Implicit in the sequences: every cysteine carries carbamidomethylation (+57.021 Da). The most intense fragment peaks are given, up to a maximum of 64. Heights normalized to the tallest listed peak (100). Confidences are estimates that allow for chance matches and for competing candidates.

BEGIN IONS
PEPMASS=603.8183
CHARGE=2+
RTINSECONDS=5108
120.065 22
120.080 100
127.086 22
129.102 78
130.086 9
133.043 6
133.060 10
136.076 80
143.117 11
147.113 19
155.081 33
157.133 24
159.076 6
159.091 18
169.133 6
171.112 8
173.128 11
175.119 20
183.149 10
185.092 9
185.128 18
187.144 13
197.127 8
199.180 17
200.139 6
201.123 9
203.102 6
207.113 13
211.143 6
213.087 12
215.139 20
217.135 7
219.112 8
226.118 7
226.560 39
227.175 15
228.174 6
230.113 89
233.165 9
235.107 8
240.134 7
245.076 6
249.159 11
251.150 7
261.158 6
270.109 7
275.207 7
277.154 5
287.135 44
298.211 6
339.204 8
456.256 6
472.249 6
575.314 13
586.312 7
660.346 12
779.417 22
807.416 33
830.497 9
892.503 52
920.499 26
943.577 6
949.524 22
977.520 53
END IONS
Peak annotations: 120.08 [imm. F] | 133.06 [y1] | 213.09 [y2-NH3] | 230.11 [y2] | 270.11 [y3-NH3] | 287.14 [y3] | 456.26 [b4] | 660.35 [b6] | 779.42 [a7] | 807.42 [b7] | 892.50 [a8] | 920.50 [b8] | 949.52 [a9] | 977.52 [b9]
Proposed peptides:
  RGEIFGFLGPN	99%
Modified residues: none
Molecular formula: C56H83N15O15
Matched intensity: 41%
From protein: ABC-type multidrug transport system, ATPase component (Ferpe_0801, H9UBM4)
Residues: 30-40
Species: Fervidobacterium pennivorans
Specificity: one end was not made by the enzyme
Order taken from the database: R1-I4, F5-G6

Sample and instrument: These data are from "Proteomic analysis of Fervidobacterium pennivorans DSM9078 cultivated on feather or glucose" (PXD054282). The biological material was derived from Fervidobacterium pennivorans DSM 9078. Sample conditions: strain: DSM 9078; genome: CP003260. Proteins were digested with trypsin. Analysis was carried out on Orbitrap Exploris 480.